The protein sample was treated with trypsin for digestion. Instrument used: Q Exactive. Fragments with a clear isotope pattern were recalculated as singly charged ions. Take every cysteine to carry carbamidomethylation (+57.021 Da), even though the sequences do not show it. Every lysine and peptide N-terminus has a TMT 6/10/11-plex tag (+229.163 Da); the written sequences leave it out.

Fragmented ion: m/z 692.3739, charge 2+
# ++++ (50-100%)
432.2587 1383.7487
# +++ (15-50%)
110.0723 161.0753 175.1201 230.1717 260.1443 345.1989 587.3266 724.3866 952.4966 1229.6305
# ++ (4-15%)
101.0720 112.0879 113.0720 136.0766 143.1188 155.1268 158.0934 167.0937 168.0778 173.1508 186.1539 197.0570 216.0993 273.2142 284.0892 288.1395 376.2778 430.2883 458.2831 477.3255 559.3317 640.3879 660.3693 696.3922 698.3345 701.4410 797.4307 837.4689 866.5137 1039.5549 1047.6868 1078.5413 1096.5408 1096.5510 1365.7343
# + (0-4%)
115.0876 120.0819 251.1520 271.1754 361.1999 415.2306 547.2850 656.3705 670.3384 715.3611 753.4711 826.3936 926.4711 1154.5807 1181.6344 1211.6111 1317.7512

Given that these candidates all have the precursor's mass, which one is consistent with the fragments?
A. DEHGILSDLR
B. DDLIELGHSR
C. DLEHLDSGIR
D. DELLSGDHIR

C: DLEHLDSGIR.

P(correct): 0.99
Annotated peaks: 110.0723 -> immonium H | 112.0879 -> immonium R-NH3 | 158.0934 -> y1-NH3 | 175.1201 -> y1 | 230.1717 -> tag ion | 271.1754 -> y2-NH3 | 345.1989 -> b1 | 415.2306 -> y4-NH3 | 430.2883 -> a2 | 432.2587 -> y4 | 458.2831 -> b2 | 547.2850 -> y5 | 559.3317 -> a3 | 587.3266 -> b3 | 660.3693 -> y6 | 696.3922 -> a4 | 724.3866 -> b4 | 797.4307 -> y7 | 837.4689 -> b5 | 926.4711 -> y8 | 952.4966 -> b6 | 1039.5549 -> y9 | 1078.5413 -> b8-H2O | 1096.5510 -> b8 | 1383.7487 -> prec